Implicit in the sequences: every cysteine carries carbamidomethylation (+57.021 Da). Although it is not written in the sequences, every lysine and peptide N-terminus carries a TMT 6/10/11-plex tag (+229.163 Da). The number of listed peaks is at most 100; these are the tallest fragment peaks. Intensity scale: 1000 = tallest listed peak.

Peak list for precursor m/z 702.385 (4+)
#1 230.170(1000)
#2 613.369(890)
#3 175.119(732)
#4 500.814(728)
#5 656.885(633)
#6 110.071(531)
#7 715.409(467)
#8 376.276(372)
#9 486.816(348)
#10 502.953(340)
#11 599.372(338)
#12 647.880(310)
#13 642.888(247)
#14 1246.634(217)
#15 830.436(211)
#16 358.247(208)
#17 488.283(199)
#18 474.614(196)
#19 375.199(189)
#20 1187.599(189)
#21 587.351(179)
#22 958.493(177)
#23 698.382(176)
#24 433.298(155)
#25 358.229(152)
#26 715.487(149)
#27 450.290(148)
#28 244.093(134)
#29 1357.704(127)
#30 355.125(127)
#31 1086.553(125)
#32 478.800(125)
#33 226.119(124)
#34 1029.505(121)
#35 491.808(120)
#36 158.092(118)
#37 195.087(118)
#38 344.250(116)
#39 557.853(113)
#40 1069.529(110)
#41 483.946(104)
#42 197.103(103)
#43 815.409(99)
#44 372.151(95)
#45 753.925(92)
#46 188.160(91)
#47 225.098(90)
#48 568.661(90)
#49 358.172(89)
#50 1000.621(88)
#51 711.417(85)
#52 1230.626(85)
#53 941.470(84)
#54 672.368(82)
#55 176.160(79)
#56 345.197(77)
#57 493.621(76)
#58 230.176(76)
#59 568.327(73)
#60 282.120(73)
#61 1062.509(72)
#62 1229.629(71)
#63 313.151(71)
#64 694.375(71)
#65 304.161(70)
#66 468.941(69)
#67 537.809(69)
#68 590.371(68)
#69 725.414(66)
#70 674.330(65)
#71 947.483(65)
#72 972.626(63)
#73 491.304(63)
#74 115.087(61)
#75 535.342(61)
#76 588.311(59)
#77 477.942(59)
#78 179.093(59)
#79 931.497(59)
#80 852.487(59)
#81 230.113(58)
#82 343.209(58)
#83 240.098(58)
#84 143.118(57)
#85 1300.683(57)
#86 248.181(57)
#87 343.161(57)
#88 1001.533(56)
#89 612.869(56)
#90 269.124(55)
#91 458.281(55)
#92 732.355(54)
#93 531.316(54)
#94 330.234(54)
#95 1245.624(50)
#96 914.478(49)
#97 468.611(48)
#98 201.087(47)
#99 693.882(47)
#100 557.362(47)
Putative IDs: {"QKPSTPQSHGLTQQDQVIAER": "99%"}
Elemental formula: C114[13C]8H202N34[15N]2O39
Theoretical neutral mass: 2805.5139 Da
Share of listed intensity explained: 66%
Bonds covered: 18 of 20
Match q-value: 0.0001
Precursor neutral mass: 2805.511 Da
Order taken from the database: P3-S4, P6-Q7
Ion assignments: tag ion (230.17), b7++ (613.37), y1 (175.12), b5++ (500.81), b8++ (656.89), immonium H (110.07), y6 (715.41), b10+++ (502.95), b8-H2O++ (647.88), y7 (830.44), b2++ (358.25), y4 (488.28), y3 (375.20), y10 (1187.60), y5 (587.35), y8 (958.49), y6-NH3 (698.38), b1 (358.23), b2 (715.49), b4++ (450.29), int QD (244.09), y12 (1357.70), y9 (1086.55), int PQ (226.12), b5-H2O++ (491.81), y1-NH3 (158.09), int HG (195.09), y9-NH3 (1069.53), b9+++ (483.95), int SH-CO (197.10), int QQD (372.15), b10++ (753.93), int SH (225.10), y3-NH3 (358.17), b5 (1000.62), y8-NH3 (941.47), int SHG (282.12), int PQS (313.15), y2 (304.16), b9++ (725.41), a5 (972.63), int TQ (230.11), y11 (1300.68), int DQV (343.16), a1 (330.23), int AE (201.09)
Probable co-eluting peptide: DNNEIVDK/2 at m/z 702.89, with y1 (376.28), y2 (491.30), y3 (590.37), b5 (815.41), b6 (914.48), b7 (1029.51)

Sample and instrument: Material from Sus scrofa domesticus was analysed. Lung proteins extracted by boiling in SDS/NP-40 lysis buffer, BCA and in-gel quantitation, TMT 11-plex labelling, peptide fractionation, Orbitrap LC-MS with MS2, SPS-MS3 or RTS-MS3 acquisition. Conditions of this sample: material: lung tissue; tmt mix: control and hydrogen sulfide inhalation lung samples; fraction: fraction 4. Digestion enzyme: trypsin. Tandem mass spectra were obtained on Orbitrap Fusion Lumos by means of HCD fragmentation.